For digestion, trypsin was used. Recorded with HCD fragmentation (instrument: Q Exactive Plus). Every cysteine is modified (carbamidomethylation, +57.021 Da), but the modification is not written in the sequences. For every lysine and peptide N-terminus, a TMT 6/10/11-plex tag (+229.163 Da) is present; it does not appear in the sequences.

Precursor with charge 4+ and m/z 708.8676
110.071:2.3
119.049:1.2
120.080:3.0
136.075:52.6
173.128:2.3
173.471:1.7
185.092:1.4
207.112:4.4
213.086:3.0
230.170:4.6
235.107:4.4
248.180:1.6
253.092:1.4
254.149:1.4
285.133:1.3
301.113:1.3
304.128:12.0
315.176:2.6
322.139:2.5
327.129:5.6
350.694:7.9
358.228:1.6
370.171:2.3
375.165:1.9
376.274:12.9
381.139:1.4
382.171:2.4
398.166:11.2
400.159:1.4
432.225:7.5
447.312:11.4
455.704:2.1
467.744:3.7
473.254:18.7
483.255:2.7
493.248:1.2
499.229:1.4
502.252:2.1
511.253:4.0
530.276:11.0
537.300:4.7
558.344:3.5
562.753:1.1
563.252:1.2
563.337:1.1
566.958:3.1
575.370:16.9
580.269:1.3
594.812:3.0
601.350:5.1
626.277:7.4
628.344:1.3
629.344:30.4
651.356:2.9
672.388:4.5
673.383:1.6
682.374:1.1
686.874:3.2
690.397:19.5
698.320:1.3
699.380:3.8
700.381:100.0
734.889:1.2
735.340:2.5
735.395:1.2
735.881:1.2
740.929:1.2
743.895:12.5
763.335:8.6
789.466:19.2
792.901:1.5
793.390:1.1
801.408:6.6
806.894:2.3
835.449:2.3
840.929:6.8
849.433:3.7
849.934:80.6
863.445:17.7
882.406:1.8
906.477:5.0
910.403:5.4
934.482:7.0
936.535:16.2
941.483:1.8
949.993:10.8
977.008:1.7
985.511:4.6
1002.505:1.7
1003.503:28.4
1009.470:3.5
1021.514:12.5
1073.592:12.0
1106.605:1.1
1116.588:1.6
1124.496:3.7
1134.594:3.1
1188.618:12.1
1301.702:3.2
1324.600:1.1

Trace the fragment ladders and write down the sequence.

The neutral mass of the precursor (m/z 708.8676, 4+) is 2831.441 Da.

y ladder as read from the C-terminus, with water plus a proton (19.018) as the base:
y1 376.274: +357.256 = K(+229.16)
y2 447.312: +71.038 = A
y3 575.370: +128.058 = Q
y4 690.397: +115.027 = D
y5 789.466: +99.069 = V
y6 936.535: +147.069 = F
y7 1073.592: +137.057 = H
y8 1188.618: +115.026 = D
y9 1301.702: +113.084 = L/I
Intact peptide (MH+) less the final y ion: 1530.75 = an unassigned stretch

b series from the N-terminal end, starting value H+ (1.007):
b(n) 358.228: +357.221 = a gap that may be Q, or A + G, after taking off the terminal +229.16 (this step gives no order)
b(n) 473.254: +115.026 = a mass that would fit D
b(n) 530.276: +57.022 = G
b(n) 629.344: +99.068 = V
b(n) 700.381: +71.037 = A
b(n) 863.445: +163.064 = Y
b(n) 934.482: +71.037 = A
b(n) 1021.514: +87.032 = S
b(n) 1134.594: +113.080 = L/I

Given the precursor mass, the b ion at 1134.594 and the y ion at 1301.702 break bonds that are 397.16 apart: an unassigned stretch

Combined: [gap 357.221][gap 115.026]GVAYASL[gap 397.16]LDHFVDQAK. These steps give only the mass of each gap. I and L are not distinguished.

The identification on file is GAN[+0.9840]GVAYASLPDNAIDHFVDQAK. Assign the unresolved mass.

357.221 Da is [+229.1629]-GA, whose residues add up to 357.222.
115.026 Da is N[+0.9840], whose residues add up to 115.027.
397.16 Da is PDNA, whose residues add up to 397.160.
The peptide's calculated mass is 2831.450 Da.

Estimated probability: 0.99
Ions assigned: b6 = 700.381, y13²⁺ = 849.934, immonium Y = 136.075, b5 = 629.344, b9-H2O = 1003.503, y4 = 690.397, y5 = 789.466, b3 = 473.254, b7 = 863.445, y3 = 575.370, y6 = 936.535, y1 = 376.274, b9 = 1021.514, y11²⁺ = 743.895, y8 = 1188.618, y7 = 1073.592, internal YAS-H2O = 304.128, y2 = 447.312, internal PDNA = 398.166, b4 = 530.276, y15²⁺ = 949.993, internal PDNAID = 626.277, b8 = 934.482, y13-H2O²⁺ = 840.929, y12²⁺ = 801.408, internal PDN = 327.129, a5 = 601.350, y14²⁺ = 906.477, y7²⁺ = 537.300, whole tag = 230.170, y16²⁺ = 985.511, y4-H2O = 672.388, internal AY-CO = 207.112, internal AY = 235.107, internal PDNAI = 511.253, y22³⁺ = 849.433, y3-NH3 = 558.344, y10²⁺ = 686.874, y9 = 1301.702, b10 = 1134.594, y13³⁺ = 566.958, internal PD = 213.086, immonium F = 120.080, y8²⁺ = 594.812, y9²⁺ = 651.356, internal YAS = 322.139, immonium H = 110.071, a7 = 835.449, y15-NH3²⁺ = 941.483, b10-H2O = 1116.588, b2 = 358.228, y12-NH3²⁺ = 792.901, internal DHFV = 499.229, internal DH = 253.092, internal PD-CO = 185.092, internal DHF = 400.159, internal DNA = 301.113, internal HF = 285.133, y11-H2O²⁺ iso1 = 735.395, y11-H2O²⁺ = 734.889, a10 = 1106.605, b6-H2O = 682.374